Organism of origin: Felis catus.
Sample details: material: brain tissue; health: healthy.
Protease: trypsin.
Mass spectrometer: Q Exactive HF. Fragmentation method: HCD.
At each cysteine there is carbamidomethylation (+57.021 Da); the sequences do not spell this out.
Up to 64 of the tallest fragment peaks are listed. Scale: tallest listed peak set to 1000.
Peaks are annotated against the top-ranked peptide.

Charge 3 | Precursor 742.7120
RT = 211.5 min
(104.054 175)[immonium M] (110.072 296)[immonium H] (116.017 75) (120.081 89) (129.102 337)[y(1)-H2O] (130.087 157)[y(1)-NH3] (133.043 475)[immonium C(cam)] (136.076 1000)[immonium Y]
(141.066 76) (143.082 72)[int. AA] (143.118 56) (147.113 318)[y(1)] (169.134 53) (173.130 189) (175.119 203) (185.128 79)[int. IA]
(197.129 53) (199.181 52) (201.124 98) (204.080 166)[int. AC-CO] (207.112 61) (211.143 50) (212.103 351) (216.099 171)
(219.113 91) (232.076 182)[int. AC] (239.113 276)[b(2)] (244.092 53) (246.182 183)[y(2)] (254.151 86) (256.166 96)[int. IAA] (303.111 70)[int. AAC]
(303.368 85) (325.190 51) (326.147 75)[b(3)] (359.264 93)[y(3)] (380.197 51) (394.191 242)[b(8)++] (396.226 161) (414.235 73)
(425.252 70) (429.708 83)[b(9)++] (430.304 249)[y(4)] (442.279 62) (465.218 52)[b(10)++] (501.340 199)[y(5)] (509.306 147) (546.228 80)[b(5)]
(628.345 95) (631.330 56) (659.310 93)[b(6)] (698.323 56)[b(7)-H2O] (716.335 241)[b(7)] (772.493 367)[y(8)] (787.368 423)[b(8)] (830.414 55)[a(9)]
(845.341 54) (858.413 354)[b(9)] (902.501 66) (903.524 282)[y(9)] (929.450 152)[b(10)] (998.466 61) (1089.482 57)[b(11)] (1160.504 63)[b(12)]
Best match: THSYGIGAAACAYMGTIAALVK
Match confidence: 0.99
Lower-ranked matches: none
Mods: only the fixed ones; Elemental formula: C98H156N26O29S2; Calculated monoisotopic mass: 2225.0973 Da; Share of listed intensity explained: 71%; Bond coverage: 17 of 21; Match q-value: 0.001; Source protein: NADH dehydrogenase [ubiquinone] 1 alpha subcomplex subunit 11 (TAFA5, A0ABI7ZVF5); Organism: Felis catus; Measured neutral mass: 2225.114 Da; Order taken from the database: T1-H2, Y4-G5, G15-I17